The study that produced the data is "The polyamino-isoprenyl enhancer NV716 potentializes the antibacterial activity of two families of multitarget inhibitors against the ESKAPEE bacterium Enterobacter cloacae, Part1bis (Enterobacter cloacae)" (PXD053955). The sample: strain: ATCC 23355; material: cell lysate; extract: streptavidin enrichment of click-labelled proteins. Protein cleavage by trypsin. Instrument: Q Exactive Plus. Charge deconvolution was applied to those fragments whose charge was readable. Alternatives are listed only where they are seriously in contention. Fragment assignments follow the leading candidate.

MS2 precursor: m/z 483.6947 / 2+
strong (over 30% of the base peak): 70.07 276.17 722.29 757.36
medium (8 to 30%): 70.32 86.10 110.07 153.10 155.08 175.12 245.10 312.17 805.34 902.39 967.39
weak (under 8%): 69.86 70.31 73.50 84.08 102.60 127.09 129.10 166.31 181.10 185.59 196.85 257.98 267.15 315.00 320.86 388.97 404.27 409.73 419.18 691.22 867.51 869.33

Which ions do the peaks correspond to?
70.07	imm P
175.12	y1
181.10	b2-CH4SO
245.10	b2
276.17	y2
691.22	b6
722.29	y6
805.34	y7-CH4SO
869.33	y7

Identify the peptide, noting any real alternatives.
PM[Oxidation]SEDDTR
Probability correct: 95%

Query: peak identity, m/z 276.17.
m/z 276.17: y2, the last 2 residues (TR), charge 1+.

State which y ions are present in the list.
y1, y2, y6 and y7.

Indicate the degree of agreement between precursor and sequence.
The error is -1.2 ppm, given a calculated m/z of 483.6953.